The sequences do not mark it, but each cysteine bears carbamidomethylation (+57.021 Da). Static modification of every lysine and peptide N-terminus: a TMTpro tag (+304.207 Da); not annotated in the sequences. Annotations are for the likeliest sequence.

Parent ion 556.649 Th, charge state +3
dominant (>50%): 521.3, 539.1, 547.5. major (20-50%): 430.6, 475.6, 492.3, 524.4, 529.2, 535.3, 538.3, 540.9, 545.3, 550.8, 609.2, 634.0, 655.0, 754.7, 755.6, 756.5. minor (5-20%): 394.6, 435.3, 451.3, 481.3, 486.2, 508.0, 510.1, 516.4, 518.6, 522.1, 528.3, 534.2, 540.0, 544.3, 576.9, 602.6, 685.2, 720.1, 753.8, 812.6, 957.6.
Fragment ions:
451.3 y1 +K
538.3 y2 +S
602.6 y7 2+
492.3 b5 2+
609.2 b7 2+ +FS
550.8 prec-H2O 3+
Putative peptide: CIYEIFSK
Est. probability: 98%
Close rivals: -
Modified residues: only the fixed ones | Formula: C65[13C]14H124N12[15N]4O20S | Monoisotopic mass: 1666.9250 Da | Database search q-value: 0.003 | Taxon: Homo sapiens | Stretches of unproven order: I2-I5

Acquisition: The sample material stems from Homo sapiens. Conditions of this sample: material: retina (macular punch inferior to fovea); mixed in multiplex: post-mortem interval 12 h and 18 h, 7 donors; fraction: high pH fraction 22% acetonitrile. The sample was digested using trypsin. The instrument in this experiment was Orbitrap Eclipse; ions were fragmented by CID. Fragment masses are of low resolution, good to about 0.5 m/z.